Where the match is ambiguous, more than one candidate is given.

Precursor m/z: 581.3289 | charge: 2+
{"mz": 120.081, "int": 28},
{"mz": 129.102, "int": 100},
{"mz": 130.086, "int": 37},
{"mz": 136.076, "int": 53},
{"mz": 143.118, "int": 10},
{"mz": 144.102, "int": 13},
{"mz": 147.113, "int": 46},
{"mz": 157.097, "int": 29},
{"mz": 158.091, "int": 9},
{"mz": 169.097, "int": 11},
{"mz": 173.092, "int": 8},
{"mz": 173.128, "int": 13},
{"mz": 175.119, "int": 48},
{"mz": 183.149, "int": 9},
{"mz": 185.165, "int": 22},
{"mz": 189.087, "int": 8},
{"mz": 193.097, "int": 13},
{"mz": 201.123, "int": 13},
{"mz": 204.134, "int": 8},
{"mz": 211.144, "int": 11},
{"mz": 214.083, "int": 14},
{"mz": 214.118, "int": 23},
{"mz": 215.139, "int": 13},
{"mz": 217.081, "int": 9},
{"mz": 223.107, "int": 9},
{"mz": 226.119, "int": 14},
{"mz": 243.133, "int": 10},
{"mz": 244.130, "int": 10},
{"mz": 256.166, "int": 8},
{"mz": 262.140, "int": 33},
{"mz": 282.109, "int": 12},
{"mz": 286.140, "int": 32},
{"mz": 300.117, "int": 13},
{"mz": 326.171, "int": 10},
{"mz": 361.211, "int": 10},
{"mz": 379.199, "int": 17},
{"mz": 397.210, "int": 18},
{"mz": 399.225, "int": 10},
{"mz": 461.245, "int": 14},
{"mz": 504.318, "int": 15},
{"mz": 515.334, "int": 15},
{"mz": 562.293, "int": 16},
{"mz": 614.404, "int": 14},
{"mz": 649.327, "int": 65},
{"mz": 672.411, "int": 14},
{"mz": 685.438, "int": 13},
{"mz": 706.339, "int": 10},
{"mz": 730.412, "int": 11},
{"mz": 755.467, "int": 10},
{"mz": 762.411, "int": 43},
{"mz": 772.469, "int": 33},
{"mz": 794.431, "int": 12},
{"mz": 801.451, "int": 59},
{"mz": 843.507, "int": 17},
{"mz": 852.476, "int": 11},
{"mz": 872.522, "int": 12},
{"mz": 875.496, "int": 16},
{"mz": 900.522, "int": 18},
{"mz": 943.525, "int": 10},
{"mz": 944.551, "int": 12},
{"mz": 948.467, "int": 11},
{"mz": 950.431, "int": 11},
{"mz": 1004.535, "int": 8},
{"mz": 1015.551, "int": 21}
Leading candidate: KDYPLIEVGK (80%) or something else (20%)
Fragment matches: y1-H2O+ at 129.102, imm(Y) at 136.076, y1+ at 147.113, y1-NH3+ at 130.086, b9+ at 1015.551, y8-H2O+ at 900.522, a3+ at 379.199, b2-H2O+ at 226.119, b6+ at 730.412, y7+ at 755.467, b2+ at 244.130, y2+ at 204.134

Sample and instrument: Enzyme used for proteolysis: trypsin. Acquisition: HCD on Q Exactive HF.